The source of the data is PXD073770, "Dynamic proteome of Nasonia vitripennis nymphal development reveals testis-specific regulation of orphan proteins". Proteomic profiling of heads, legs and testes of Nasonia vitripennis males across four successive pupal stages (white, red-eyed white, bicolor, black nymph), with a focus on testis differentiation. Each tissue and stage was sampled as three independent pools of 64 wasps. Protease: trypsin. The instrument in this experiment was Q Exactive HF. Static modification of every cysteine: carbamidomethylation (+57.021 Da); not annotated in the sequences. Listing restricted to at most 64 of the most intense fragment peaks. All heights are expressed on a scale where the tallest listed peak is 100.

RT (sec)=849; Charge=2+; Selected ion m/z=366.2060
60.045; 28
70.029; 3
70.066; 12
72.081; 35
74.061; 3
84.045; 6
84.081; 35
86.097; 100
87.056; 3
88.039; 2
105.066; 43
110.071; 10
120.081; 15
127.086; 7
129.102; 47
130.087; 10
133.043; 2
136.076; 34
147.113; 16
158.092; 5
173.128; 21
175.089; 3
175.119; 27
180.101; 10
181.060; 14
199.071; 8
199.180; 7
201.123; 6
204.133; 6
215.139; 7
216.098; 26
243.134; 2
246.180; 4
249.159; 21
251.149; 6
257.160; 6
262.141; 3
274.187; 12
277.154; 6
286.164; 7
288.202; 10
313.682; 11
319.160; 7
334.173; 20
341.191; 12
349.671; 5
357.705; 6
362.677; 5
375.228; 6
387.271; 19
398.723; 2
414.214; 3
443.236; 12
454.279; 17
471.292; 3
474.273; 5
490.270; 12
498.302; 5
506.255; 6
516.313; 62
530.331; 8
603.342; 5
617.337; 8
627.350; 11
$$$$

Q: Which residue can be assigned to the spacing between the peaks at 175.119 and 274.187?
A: The two peaks differ by 99.068; this matches valine (V), residue mass 99.068.

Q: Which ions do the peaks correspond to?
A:
72.081,imm(V)
74.061,a1
84.045,imm(E-H2O)
86.097,imm(L/I)
158.092,y1-NH3
175.119,y1
216.098,b3
257.160,y2-NH3
274.187,y2
387.271,y3
498.302,y4-H2O
516.313,y4

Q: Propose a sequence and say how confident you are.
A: TGGELVR
Assignment confidence: 0.95
Alternatives: none found